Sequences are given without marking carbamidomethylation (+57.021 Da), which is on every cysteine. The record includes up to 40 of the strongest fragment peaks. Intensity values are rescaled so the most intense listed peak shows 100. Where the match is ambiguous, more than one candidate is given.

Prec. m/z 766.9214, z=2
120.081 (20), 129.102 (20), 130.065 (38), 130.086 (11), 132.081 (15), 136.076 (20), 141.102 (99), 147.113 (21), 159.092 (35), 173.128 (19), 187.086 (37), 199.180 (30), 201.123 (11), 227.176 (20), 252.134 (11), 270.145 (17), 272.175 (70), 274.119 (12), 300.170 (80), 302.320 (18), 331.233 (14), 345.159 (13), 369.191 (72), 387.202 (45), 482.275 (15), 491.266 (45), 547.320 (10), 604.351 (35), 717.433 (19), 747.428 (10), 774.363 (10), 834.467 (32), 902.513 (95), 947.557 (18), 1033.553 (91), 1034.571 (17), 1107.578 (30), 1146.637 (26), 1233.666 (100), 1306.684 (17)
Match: LWSIMGQILCALK (confidence 0.99)
Calculated monoisotopic mass: 1531.8255 Da
Error: +1.8 ppm
Matched intensity: 68%
Backbone bonds with an ion: 9 of 12
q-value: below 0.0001
Measured neutral mass: 1531.828 Da
Fragment ions: 129.102 y1-H2O, 130.086 y1-NH3, 147.113 y1, 159.092 Imm-W, 173.128 internal-SI-CO, 199.180 internal-IL-CO, 201.123 internal-SI, 227.176 internal-IL, 272.175 a2, 274.119 internal-WS, 300.170 b2, 331.233 y3, 345.159 internal-LCA, 369.191 b3-H2O, 387.202 b3, 482.275 b4-H2O, 491.266 y4, 604.351 y5, 717.433 y6, 902.513 y8, 1033.553 y9, 1146.637 y10, 1233.666 y11

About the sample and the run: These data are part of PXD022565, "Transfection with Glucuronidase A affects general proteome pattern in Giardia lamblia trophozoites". Taxon: Giardia duodenalis assemblage B. Recorded for this sample: strain: WBC6; material: trophozoites; genotype: wild type (untransfected); medium: modified TYI-S-33. The digestion used trypsin. Precursors were fragmented using HCD; instrument: Q Exactive HF.